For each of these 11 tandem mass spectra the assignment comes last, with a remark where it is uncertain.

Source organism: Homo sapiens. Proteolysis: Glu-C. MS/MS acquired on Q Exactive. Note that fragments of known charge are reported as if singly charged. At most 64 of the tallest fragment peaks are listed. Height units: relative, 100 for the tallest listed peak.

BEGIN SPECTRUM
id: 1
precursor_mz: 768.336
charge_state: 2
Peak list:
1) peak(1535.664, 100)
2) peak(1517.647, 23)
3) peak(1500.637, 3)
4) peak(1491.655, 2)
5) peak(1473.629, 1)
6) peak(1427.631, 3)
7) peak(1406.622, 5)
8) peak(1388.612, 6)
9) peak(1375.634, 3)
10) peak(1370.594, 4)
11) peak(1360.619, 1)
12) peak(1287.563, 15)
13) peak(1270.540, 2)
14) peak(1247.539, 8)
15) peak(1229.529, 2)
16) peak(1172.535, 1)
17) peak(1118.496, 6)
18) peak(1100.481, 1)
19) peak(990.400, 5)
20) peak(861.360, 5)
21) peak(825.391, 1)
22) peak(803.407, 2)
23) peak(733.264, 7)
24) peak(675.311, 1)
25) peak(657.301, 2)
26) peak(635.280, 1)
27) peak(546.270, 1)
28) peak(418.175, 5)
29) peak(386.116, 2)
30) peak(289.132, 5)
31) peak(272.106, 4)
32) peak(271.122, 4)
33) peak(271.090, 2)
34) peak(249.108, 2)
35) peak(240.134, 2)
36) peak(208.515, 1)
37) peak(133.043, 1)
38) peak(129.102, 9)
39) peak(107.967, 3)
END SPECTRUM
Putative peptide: C[Carbamidomethyl]KEKEKPSYDTE, carrying a sodium ion in place of a proton (+21.982 Da) at an undetermined site
Match confidence: 0.90
Precursor neutral mass: 1534.657 Da
Peak assignments: a1 at 133.043; y2 at 249.108; b2-H2O at 271.122; b2-NH3 at 272.106; b2 at 289.132; y3 at 386.116; b3 at 418.175; b4 at 546.270; b10-H2O^2+ at 635.280; b5-H2O at 657.301; b5 at 675.311; y6 at 733.264; b6 at 803.407; y7 at 861.360; y8 at 990.400; y9-H2O at 1100.481; y9 at 1118.496; y10-H2O at 1229.529; y10 at 1247.539; b10-NH3 at 1270.540; b10 at 1287.563; a11 at 1360.619; b11-H2O at 1370.594; y11 at 1375.634; b11 at 1388.612; prec at 1535.664

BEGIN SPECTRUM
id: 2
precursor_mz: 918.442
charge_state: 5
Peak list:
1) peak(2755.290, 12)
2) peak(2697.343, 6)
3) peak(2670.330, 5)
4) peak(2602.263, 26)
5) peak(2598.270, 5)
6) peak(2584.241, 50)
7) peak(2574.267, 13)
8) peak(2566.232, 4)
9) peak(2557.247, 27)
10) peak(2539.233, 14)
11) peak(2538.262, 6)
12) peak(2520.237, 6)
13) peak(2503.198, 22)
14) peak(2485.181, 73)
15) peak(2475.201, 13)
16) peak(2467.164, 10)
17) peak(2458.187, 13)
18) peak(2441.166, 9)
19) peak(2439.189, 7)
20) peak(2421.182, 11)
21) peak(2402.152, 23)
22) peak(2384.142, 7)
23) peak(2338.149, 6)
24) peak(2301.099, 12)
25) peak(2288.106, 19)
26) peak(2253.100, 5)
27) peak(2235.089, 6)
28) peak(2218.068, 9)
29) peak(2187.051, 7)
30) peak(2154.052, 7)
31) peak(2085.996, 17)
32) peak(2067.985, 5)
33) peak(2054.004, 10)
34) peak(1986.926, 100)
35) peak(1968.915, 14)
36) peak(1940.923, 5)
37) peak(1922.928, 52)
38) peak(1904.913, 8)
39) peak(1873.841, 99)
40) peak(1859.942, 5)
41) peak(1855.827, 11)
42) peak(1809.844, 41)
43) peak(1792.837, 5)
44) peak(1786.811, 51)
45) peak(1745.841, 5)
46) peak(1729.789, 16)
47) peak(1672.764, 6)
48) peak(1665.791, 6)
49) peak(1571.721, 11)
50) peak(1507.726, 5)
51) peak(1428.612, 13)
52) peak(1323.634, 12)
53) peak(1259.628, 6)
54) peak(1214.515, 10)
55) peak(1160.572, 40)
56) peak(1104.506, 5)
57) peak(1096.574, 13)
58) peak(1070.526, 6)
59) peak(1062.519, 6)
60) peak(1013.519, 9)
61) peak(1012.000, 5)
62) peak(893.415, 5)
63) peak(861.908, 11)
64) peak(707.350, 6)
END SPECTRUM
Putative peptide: TTFNSIM[Oxidation]KC[Carbamidomethyl]DVDIRKDLYANTVLSGGTTM[Dioxidation]YPGIADRMQKE
Match confidence: 0.20
Next best: TTFNSIM[Oxidation]KC[Carbamidomethyl]DVDIRKDLYANTVLSGGTTMYPGIADRM[Dioxidation]QKE, 0.15
Positional isomers that this scan does not fully resolve.
Precursor neutral mass: 4587.174 Da
Peak assignments for the first candidate: b10 at 1214.515; b12 at 1428.612; y13 at 1571.721; y14 at 1672.764; y15 at 1729.789; y16 at 1786.811; y17-H2O at 1855.827; y17 at 1873.841; b16 at 1940.923; y18-H2O at 1968.915; y18 at 1986.926; b17 at 2054.004; y19-H2O at 2067.985; y19 at 2085.996; y20 at 2187.051; b19 at 2288.106; y21 at 2301.099; b20-CH4SO at 2338.149; b20-H2O at 2384.142; b20 at 2402.152; b21-CH4SO at 2439.189; a21 at 2475.201; b21-H2O at 2485.181; b21 at 2503.198; b22-CH4SO at 2538.262; a22 at 2574.267; b22-H2O at 2584.241; b22 at 2602.263; b23-H2O at 2697.343

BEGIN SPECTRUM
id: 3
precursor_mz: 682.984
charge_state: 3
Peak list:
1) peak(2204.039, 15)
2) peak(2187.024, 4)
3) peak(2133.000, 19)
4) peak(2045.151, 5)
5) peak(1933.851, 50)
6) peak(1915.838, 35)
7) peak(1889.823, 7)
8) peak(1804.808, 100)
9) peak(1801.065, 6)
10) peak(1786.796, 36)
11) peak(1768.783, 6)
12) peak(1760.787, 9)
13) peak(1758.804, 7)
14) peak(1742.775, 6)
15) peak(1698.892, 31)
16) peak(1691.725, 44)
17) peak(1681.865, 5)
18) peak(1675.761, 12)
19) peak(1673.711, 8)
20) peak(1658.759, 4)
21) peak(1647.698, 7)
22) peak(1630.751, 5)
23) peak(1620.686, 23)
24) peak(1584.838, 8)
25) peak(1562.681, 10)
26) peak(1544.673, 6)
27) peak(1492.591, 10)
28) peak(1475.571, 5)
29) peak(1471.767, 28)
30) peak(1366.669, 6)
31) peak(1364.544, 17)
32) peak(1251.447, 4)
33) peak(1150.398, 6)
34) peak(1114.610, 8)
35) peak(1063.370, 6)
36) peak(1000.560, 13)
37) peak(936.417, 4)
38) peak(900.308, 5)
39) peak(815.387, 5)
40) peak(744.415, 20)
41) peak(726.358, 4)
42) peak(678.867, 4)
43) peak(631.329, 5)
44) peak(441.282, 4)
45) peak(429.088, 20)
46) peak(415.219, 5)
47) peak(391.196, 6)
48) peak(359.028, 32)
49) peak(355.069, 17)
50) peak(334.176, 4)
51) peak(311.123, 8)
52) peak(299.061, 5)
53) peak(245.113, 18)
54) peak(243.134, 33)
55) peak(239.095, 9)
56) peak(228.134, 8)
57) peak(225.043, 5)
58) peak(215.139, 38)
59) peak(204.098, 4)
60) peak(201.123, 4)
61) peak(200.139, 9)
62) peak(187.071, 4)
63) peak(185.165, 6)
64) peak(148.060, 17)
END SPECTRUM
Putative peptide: IELAKQITSYGETC[Carbamidomethyl]PGLE and a calcium ion in place of two protons (+37.947 Da), position not fixed by the fragments
Match confidence: 0.90
Precursor neutral mass: 2045.930 Da
Peak assignments: y1 at 148.060; internal AK at 200.139; a2 at 215.139; b2 at 243.134; y4 at 415.219; internal LAKQ at 441.282; y8 at 900.308; y9 at 1063.370; y10 at 1150.398; y11 at 1251.447; y12 at 1364.544; y13-NH3 at 1475.571; y13 at 1492.591; y14 at 1620.686; y15-H2O at 1673.711; y15 at 1691.725; a16 at 1758.804; b16-H2O at 1768.783; b16 at 1786.796; y16 at 1804.808; y17-H2O at 1915.838; y17 at 1933.851

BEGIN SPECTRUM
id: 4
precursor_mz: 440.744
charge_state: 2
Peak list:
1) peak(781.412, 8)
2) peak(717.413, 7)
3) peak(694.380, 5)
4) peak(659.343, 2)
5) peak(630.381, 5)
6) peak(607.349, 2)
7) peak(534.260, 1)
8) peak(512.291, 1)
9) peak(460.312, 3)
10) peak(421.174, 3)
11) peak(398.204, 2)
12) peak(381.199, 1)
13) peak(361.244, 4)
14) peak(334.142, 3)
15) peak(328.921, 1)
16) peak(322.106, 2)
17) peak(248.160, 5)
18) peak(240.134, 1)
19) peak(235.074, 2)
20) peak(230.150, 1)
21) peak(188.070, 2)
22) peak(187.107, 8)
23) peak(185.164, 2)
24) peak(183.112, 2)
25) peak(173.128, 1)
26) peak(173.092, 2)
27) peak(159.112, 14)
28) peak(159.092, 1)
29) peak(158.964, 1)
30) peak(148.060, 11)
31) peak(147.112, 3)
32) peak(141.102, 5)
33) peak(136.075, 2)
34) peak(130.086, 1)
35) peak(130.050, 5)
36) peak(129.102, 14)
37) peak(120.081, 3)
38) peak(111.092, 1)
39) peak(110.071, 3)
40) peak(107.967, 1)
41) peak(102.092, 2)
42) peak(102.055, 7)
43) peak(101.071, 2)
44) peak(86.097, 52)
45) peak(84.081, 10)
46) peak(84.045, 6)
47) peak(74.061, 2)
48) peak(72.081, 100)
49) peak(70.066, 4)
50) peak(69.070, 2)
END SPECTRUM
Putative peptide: VSSM[Oxidation]VLTK
Match confidence: 0.99
Backbone bonds with an ion: 7 of 7
Precursor neutral mass: 879.473 Da
Order not shown by the fragments: none
Peak assignments: imm(V) at 72.081; imm(T) at 74.061; imm(K-NH3) at 84.081; imm(L/I) at 86.097; y1-H2O at 129.102; y1-NH3 at 130.086; y1 at 147.112; a2 at 159.112; b2 at 187.107; y2-H2O at 230.150; internal SM[Oxidation] at 235.074; y2 at 248.160; internal SSM[Oxidation] at 322.106; internal SM[Oxidation]V at 334.142; y3 at 361.244; b4 at 421.174; y4 at 460.312; y5 at 607.349; y6-CH4SO at 630.381; y6 at 694.380; y7-CH4SO at 717.413; y7 at 781.412

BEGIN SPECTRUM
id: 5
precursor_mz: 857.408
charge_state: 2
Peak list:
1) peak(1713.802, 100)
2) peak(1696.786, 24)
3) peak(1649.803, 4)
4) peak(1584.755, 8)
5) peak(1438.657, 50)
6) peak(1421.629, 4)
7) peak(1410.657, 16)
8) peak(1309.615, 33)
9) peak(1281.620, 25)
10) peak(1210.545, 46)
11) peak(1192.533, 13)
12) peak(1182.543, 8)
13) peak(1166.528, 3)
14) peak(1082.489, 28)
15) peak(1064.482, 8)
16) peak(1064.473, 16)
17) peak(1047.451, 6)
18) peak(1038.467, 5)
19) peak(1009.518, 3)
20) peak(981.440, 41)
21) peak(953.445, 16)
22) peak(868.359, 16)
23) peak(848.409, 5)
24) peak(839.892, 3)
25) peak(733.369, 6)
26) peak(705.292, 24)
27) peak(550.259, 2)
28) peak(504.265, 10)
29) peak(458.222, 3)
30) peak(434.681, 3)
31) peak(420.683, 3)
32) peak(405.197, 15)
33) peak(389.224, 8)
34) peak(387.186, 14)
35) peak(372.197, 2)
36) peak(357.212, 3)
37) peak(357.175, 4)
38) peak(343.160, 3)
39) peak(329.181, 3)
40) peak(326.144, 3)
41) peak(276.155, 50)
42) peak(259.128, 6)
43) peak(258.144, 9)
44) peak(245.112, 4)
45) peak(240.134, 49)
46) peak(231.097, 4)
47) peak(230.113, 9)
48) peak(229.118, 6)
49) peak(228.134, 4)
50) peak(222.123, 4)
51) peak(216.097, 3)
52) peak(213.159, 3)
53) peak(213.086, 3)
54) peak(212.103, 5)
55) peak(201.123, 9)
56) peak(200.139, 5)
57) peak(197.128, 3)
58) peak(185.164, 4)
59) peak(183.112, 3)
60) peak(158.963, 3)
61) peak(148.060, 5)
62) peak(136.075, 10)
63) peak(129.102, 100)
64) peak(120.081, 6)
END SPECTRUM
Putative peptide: NTRW[Dioxidation]DYLTQVEKE
Match confidence: 0.85
Backbone bonds with an ion: 10 of 12
Precursor neutral mass: 1712.801 Da
Order not shown by the fragments: N1-T2, W4-D5
Peak assignments: imm(Y) at 136.075; y1 at 148.060; internal QV-CO at 200.139; internal VE-CO at 201.123; internal TQ-H2O at 212.103; b2 at 216.097; internal QV at 228.134; internal VE at 229.118; internal TQ at 230.113; y2-H2O at 258.144; y2-NH3 at 259.128; y2 at 276.155; internal TQV at 329.181; internal QVE at 357.175; internal VEK at 357.212; b3 at 372.197; y3-H2O at 387.186; y3 at 405.197; b6^2+ at 434.681; internal TQVE at 458.222; y4 at 504.265; b5 at 705.292; y6 at 733.369; b6 at 868.359; a7 at 953.445; b7 at 981.440; y8 at 1009.518; b8-H2O at 1064.482; b8 at 1082.489; a9 at 1182.543; b9-H2O at 1192.533; b9 at 1210.545; a10 at 1281.620; b10 at 1309.615; a11 at 1410.657; b11-NH3 at 1421.629; b11 at 1438.657; prec at 1713.802

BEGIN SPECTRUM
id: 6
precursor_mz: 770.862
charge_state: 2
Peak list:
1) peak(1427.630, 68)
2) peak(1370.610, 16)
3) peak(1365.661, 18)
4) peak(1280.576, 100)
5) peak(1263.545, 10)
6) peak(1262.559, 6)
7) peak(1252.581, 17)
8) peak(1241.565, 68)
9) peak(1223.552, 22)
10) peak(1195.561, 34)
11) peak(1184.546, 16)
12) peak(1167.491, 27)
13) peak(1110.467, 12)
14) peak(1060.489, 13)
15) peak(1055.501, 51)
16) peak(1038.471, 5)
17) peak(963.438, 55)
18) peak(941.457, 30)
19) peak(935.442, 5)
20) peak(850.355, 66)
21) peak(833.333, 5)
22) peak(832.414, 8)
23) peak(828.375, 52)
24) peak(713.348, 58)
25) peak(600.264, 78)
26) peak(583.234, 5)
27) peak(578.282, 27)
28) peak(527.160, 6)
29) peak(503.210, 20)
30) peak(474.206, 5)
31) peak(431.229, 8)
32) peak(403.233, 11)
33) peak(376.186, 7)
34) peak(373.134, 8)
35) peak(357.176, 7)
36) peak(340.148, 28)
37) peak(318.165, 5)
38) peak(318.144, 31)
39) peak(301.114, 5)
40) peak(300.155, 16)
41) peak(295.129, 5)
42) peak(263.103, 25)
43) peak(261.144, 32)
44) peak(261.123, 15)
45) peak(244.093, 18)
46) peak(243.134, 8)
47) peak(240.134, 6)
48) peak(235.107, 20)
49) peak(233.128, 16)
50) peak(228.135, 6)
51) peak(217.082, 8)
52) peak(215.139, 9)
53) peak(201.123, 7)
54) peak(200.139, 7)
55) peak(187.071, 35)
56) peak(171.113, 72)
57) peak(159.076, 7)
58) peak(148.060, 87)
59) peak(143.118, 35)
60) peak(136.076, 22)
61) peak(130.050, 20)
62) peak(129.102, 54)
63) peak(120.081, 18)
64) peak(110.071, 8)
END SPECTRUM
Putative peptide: IGEGENLDLPYGLE plus a sodium ion in place of a proton (+21.982 Da), site not determined
Match confidence: 0.90
Precursor neutral mass: 1539.709 Da
Peak assignments: y1-H2O at 130.050; imm(Y) at 136.076; a2 at 143.118; y1 at 148.060; internal GE-CO at 159.076; b2 at 171.113; internal GE at 187.071; internal NL-CO at 200.139; internal NL at 228.135; internal PY-CO at 233.128; y2-H2O at 243.134; internal EN at 244.093; internal PY at 261.123; y2 at 261.144; b3 at 300.155; internal GEN at 301.114; internal PYG at 318.144; y3 at 318.165; b4 at 357.176; internal GEGE at 373.134; internal LPYG at 431.229; y5 at 578.282; b6-NH3 at 583.234; b6 at 600.264; b7 at 713.348; y7 at 828.375; b8-NH3 at 833.333; b8 at 850.355; a9 at 935.442; y8 at 941.457; b9 at 963.438; y9-NH3 at 1038.471; y9 at 1055.501; b10 at 1060.489; y10 at 1184.546; a11 at 1195.561; b11 at 1223.552; y11 at 1241.565; a12 at 1252.581; b12-H2O at 1262.559; b12-NH3 at 1263.545; b12 at 1280.576; y12 at 1370.610; y13 at 1427.630

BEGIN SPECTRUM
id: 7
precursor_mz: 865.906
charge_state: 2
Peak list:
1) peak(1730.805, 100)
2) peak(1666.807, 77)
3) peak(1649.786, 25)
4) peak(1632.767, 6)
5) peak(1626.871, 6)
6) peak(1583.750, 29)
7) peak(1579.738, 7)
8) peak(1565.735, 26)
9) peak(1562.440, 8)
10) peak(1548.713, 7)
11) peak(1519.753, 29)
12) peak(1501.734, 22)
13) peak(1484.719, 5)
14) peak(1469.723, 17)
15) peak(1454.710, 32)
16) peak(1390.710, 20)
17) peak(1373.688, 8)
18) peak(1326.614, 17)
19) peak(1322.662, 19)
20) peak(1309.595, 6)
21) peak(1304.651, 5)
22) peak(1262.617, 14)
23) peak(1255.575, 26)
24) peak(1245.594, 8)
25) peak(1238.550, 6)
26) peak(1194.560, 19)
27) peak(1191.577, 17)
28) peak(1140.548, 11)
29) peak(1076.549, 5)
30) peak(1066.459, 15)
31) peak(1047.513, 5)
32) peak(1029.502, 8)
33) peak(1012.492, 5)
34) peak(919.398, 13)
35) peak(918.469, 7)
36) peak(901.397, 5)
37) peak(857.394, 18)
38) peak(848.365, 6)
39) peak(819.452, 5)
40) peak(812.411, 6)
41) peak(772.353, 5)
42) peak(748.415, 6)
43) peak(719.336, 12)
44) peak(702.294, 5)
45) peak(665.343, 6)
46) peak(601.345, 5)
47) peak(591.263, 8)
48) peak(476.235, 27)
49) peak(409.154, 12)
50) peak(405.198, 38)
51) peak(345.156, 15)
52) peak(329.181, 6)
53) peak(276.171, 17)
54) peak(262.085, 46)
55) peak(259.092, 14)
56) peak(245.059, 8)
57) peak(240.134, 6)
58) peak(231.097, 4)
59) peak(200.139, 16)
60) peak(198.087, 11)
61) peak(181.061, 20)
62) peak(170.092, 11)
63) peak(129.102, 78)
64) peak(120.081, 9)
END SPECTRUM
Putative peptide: NM[Oxidation]FKKFAEQDAKEE
Match confidence: 0.99
Backbone bonds with an ion: 12 of 13
Precursor neutral mass: 1729.797 Da
Order not shown by the fragments: N1-M2
Peak assignments: imm(F) at 120.081; b2-CH4SO at 198.087; internal AK at 200.139; b2-NH3 at 245.059; y2-H2O at 259.092; b2 at 262.085; internal FK at 276.171; internal AKE at 329.181; b3-CH4SO at 345.156; y3 at 405.198; b3 at 409.154; y4 at 476.235; y5 at 591.263; b5-CH4SO at 601.345; b5 at 665.343; y6-NH3 at 702.294; b6-CH4SO at 748.415; b6 at 812.411; b7-CH4SO at 819.452; y7 at 848.365; prec-NH3^2+ at 857.394; y8-H2O at 901.397; y8 at 919.398; b8 at 1012.492; y9 at 1066.459; b9-CH4SO at 1076.549; b9 at 1140.548; b10-CH4SO at 1191.577; y10 at 1194.560; b10-NH3 at 1238.550; b10 at 1255.575; b11-CH4SO at 1262.617; y11-H2O at 1304.651; b11-NH3 at 1309.595; y11 at 1322.662; b11 at 1326.614; b12-CH4SO at 1390.710; b12 at 1454.710; y12 at 1469.723; b13-CH4SO at 1519.753; b13-H2O at 1565.735; b13 at 1583.750; prec at 1730.805

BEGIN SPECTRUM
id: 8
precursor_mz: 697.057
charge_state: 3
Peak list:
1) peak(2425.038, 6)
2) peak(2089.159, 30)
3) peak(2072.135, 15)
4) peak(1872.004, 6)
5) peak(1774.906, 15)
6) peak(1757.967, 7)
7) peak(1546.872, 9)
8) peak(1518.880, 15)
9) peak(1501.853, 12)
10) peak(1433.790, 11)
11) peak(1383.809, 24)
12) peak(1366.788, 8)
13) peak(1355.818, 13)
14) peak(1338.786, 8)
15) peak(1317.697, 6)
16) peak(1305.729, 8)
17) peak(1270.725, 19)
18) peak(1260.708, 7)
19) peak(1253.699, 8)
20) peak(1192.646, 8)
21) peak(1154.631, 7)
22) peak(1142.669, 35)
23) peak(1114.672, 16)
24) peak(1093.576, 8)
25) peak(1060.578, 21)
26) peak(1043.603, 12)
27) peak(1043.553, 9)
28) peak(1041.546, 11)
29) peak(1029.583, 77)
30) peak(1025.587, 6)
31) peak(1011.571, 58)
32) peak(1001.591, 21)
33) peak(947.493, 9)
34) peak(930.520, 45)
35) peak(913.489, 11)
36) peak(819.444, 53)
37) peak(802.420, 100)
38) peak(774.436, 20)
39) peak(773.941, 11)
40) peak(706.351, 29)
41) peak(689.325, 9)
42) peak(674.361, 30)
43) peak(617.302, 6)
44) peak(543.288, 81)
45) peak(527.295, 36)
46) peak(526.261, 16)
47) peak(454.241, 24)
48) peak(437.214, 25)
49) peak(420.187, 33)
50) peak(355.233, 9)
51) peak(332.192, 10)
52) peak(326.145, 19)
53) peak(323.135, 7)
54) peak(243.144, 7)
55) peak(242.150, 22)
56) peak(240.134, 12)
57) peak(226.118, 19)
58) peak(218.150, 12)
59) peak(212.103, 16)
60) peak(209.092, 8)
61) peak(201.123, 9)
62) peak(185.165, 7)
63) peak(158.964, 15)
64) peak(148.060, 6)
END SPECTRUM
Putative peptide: LARADFQKVLQLYPNNKA
Match confidence: 0.99
Backbone bonds with an ion: 11 of 17
Precursor neutral mass: 2088.149 Da
Order not shown by the fragments: L1-D5, P14-N15, K17-A18
Peak assignments: y2-NH3 at 201.123; internal PN at 212.103; y2 at 218.150; internal LQ at 242.150; internal NK at 243.144; internal PNN at 326.145; y3 at 332.192; internal LQL at 355.233; internal PNNK at 454.241; y5-NH3 at 526.261; b5 at 527.295; y5 at 543.288; b6 at 674.361; y6-NH3 at 689.325; y6 at 706.351; b13^2+ at 773.941; b13^2+ M+1 at 774.436; b7 at 802.420; b8-NH3 at 913.489; b8 at 930.520; y8 at 947.493; a9 at 1001.591; b9-H2O at 1011.571; b9 at 1029.583; y9-NH3 at 1043.553; y9 at 1060.578; a10 at 1114.672; b10 at 1142.669; b11-NH3 at 1253.699; b11 at 1270.725; a12 at 1355.818; b12-NH3 at 1366.788; b12 at 1383.809; a13 at 1518.880; b13 at 1546.872; b15 at 1757.967; b16 at 1872.004; prec at 2089.159

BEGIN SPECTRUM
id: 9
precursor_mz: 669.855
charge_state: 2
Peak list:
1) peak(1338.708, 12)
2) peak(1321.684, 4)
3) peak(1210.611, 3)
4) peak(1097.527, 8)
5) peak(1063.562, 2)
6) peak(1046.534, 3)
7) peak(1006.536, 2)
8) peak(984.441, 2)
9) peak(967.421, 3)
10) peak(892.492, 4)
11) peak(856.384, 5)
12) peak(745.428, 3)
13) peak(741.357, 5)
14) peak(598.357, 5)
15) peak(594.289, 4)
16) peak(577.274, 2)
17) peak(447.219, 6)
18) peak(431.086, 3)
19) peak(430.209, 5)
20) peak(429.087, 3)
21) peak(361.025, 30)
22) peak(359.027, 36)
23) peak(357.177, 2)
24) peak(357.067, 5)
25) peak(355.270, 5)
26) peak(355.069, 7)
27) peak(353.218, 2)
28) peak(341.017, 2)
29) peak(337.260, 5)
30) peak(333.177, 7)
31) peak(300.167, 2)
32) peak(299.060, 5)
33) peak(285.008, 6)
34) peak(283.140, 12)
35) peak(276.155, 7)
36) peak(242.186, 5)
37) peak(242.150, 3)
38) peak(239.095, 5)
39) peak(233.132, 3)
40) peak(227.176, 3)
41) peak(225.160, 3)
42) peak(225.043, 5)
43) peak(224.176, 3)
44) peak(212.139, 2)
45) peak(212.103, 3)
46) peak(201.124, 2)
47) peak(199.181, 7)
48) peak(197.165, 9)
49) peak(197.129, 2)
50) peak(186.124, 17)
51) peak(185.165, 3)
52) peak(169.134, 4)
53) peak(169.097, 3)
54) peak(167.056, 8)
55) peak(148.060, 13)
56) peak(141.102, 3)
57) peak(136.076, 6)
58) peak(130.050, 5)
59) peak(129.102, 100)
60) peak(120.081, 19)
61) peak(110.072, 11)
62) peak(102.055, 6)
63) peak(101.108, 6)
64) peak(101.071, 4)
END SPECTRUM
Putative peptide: KLLQDFFNGKE
Match confidence: 0.99
Backbone bonds with an ion: 10 of 10
Precursor neutral mass: 1337.695 Da
Order not shown by the fragments: none
Peak assignments: imm(Q) at 101.071; a1 at 101.108; imm(E) at 102.055; imm(F) at 120.081; y1-H2O at 130.050; y1 at 148.060; b2-H2O at 224.176; b2-NH3 at 225.160; b2 at 242.186; y2 at 276.155; internal NGK at 300.167; y3 at 333.177; b3-H2O at 337.260; b3 at 355.270; internal LQD at 357.177; y4 at 447.219; y5 at 594.289; b5 at 598.357; y6 at 741.357; b6 at 745.428; y7 at 856.384; b7 at 892.492; y8-NH3 at 967.421; y8 at 984.441; b8 at 1006.536; b9-NH3 at 1046.534; b9 at 1063.562; y9 at 1097.527; y10 at 1210.611; prec at 1338.708

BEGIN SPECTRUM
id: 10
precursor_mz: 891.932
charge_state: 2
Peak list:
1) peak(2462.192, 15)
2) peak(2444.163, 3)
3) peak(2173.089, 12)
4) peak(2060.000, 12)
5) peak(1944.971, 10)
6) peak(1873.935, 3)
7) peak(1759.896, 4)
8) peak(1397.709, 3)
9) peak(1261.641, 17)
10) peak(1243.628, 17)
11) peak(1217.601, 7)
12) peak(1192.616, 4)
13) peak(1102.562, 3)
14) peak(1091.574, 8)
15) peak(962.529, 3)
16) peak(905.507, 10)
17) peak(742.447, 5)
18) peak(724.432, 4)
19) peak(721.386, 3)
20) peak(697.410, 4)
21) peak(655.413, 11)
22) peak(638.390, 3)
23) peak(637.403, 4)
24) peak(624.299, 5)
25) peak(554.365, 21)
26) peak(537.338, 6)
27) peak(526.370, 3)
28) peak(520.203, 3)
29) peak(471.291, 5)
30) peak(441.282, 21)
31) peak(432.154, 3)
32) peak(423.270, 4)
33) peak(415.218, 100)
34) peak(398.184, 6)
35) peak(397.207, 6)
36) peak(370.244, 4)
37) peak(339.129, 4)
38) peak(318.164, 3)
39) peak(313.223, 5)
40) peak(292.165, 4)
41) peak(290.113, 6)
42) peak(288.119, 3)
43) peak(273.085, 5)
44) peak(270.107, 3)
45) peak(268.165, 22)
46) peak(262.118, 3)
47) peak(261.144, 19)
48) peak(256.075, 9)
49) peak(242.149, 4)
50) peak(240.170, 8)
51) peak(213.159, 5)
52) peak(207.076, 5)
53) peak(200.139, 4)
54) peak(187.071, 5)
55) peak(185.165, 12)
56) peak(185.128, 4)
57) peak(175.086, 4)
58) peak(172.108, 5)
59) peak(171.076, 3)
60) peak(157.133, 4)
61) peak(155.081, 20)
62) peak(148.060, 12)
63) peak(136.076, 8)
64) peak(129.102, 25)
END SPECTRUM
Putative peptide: none found
Precursor neutral mass: 1781.849 Da

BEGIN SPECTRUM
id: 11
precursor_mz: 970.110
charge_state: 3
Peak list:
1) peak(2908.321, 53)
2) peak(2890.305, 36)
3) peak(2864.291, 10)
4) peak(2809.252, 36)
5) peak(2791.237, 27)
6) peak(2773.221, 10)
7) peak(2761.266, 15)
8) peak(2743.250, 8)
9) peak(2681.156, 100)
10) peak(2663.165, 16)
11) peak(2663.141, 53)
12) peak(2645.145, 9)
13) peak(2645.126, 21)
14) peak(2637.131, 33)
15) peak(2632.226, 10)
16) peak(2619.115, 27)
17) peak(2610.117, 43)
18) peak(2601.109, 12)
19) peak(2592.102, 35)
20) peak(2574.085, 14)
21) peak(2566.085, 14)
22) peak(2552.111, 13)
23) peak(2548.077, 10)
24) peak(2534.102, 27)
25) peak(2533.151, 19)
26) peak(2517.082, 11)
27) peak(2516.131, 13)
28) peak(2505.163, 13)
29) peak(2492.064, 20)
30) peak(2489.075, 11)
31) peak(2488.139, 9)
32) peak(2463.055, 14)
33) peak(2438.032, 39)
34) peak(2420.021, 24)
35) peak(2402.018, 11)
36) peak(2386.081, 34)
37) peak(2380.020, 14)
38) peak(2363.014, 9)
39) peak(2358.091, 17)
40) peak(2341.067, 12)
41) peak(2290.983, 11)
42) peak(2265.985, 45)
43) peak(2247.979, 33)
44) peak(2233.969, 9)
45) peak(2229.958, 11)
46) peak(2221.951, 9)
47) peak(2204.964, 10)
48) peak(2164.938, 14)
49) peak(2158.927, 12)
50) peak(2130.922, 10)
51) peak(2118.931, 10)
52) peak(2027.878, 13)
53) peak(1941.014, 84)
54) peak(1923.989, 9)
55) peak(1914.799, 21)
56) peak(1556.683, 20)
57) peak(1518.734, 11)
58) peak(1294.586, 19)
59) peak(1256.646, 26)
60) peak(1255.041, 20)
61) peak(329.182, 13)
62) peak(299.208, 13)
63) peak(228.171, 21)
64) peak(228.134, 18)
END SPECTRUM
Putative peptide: VKATAGDTHLGGEDFDNRLVNHFVEE + a calcium ion in place of two protons (+37.947 Da) (site open)
Match confidence: 0.90
Precursor neutral mass: 2907.308 Da
Peak assignments: internal LGG at 228.134; b2 at 228.171; b3 at 299.208; y22^2+ at 1255.041; y10 at 1256.646; y12 at 1556.683; y16 at 1914.799; y17 at 2027.878; y18 at 2164.938; y19-H2O at 2247.979; y19 at 2265.985; a22 at 2358.091; y20-H2O at 2363.014; b22 at 2386.081; y21-H2O at 2420.021; y21 at 2438.032; y22-NH3 at 2492.064; a23 at 2505.163; b23-NH3 at 2516.131; b23 at 2533.151; y23-H2O at 2592.102; y23 at 2610.117; b24 at 2632.226; y24-H2O at 2663.141; y24 at 2681.156; b25-H2O at 2743.250; b25 at 2761.266; y25-H2O at 2791.237; y25 at 2809.252; prec at 2908.321